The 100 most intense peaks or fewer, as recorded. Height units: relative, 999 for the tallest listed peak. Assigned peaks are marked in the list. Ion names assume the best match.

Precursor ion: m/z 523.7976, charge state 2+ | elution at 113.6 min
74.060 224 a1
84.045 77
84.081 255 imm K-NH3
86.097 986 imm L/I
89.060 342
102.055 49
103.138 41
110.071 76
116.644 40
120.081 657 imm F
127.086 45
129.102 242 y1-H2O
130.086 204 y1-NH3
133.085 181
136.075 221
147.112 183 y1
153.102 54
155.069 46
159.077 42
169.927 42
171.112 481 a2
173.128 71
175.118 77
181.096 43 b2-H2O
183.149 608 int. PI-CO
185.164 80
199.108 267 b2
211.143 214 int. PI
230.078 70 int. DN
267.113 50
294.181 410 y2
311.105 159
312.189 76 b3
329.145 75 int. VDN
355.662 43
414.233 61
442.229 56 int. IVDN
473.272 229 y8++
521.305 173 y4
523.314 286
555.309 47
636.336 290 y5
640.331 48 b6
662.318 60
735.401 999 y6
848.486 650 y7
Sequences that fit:
1) TPIVDNLFK - almost certain, 99%
Chemical formula: C49H79N11O14 | Error: -0.1 ppm | Explained intensity: 77% | Source protein: Glideosome-associated connector (PBANKA_1137800, A0A509APX7) | Residues: 1084-1092 | Protein's organism: Plasmodium berghei | Measured neutral mass: 1045.581 Da | Order not fixed by the main ion series: none

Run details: Cleaved with trypsin. MS instrument: Q Exactive Plus.